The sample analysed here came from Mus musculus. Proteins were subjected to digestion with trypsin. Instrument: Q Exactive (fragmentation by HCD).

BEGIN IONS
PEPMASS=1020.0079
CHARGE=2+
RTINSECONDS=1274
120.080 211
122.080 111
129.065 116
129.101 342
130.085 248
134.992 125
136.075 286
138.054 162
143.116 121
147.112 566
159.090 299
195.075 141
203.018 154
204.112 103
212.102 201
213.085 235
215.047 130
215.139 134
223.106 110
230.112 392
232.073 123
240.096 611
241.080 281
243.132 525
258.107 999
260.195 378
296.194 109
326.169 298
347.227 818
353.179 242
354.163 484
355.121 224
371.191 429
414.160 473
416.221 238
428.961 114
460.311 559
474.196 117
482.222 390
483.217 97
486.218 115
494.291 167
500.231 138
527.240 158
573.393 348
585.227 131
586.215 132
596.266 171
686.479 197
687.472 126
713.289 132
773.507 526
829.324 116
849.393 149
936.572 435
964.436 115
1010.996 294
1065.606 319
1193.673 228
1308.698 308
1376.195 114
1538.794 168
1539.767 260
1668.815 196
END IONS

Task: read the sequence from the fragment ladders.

With m/z 1020.0079 and charge 2+, the precursor has a neutral mass of 2038.001 Da.

y ions: C-terminus first, starting mass water plus a proton (19.018):
y1 147.112: +128.094 = K
y2 260.195: +113.083 = L/I
y3 347.227: +87.032 = S
y4 460.311: +113.084 = L/I
y5 573.393: +113.082 = L/I
y6 686.479: +113.086 = L/I
y7 773.507: +87.028 = S
y8 936.572: +163.065 = Y
y9 1065.606: +129.034 = E
y10 1193.673: +128.067 = Q
y11 1308.698: +115.025 = a gap consistent with D
y13 1539.767: +231.069 = maybe C + Q; order not shown
y14 1668.815: +129.048 = E
Beyond the last y ion, up to the whole peptide (MH+): 370.19 = residues left unassigned

b series, read from the N-terminus, starting from a proton (1.007):
b2 258.107: +257.100 = maybe A + W, or E + Q; order not shown
b3 371.191: +113.084 = L/I
b4 500.231: +129.040 = E

The steps fix [gap 257.100]LE[gap 231.069][gap 115.025]QEYSLLLSLK, where a mass stands for residues that they leave open. Any L could be I.

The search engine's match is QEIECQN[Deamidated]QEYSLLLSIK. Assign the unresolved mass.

257.100: QE, 257.101 by calculation
231.069: CQ, 231.068 by calculation
115.025: N[Deamidated], 115.027 by calculation
Peptide mass: 2037.993 Da (calculated).

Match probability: 98%
Peak labels: 129.101 (y1-H2O), 130.085 (y1-NH3), 136.075 (immonium Y), 147.112 (y1), 215.139 (EI-CO internal), 230.112 (a2), 232.073 (CQ internal), 240.096 (b2-H2O), 241.080 (b2-NH3), 243.132 (EI internal), 258.107 (b2), 260.195 (y2), 347.227 (y3), 353.179 (b3-H2O), 354.163 (b3-NH3), 371.191 (b3), 460.311 (y4), 474.196 (IECQ internal), 482.222 (b4-H2O), 500.231 (b4), 573.393 (y5), 585.227 (b5-H2O), 586.215 (b5-NH3), 686.479 (y6), 713.289 (b6-H2O), 773.507 (y7), 936.572 (y8), 1010.996 (parent-H2O^2), 1065.606 (y9), 1193.673 (y10), 1308.698 (y11), 1539.767 (y13), 1668.815 (y14)